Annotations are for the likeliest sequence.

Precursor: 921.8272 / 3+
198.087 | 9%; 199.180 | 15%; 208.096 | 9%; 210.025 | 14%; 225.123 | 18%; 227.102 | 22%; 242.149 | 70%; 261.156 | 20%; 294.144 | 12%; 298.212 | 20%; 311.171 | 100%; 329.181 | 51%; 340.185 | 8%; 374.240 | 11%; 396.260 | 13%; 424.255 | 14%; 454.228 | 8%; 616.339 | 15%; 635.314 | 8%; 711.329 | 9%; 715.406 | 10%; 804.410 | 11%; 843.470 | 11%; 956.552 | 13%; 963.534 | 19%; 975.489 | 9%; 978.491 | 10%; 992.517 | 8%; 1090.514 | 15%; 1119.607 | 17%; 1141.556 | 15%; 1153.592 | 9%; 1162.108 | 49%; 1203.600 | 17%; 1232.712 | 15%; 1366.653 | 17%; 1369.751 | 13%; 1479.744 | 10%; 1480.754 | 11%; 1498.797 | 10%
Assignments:
b2-NH3: 225.123
internal PE: 227.102
b2: 242.149
y2: 261.156
b3-H2O: 311.171
b3: 329.181
internal IPE: 340.185
y3: 374.240
b4-H2O: 424.255
internal PEIN: 454.228
y5: 616.339
internal PEINEQ: 711.329
y6: 715.406
y7: 843.470
y8: 956.552
y9: 1119.607
y10: 1232.712
y11: 1369.751
y12: 1498.797
Best hit: LQSIPEINEQLEHLYLQVNQINK
Match probability: 99%
Modifications: none
Elemental formula: C123H199N33O39
Monoisotopic mass: 2762.4603 Da
Cleavages seen: 12 of 22
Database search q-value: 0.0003
Order taken from the database: L1-Q2, I4-L11, N19-Q20, N22-K23

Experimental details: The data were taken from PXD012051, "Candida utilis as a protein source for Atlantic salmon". The sample was prepared from Salmo salar. Recorded for this sample: material: blood plasma. The protease used was trypsin. MS used: Q Exactive.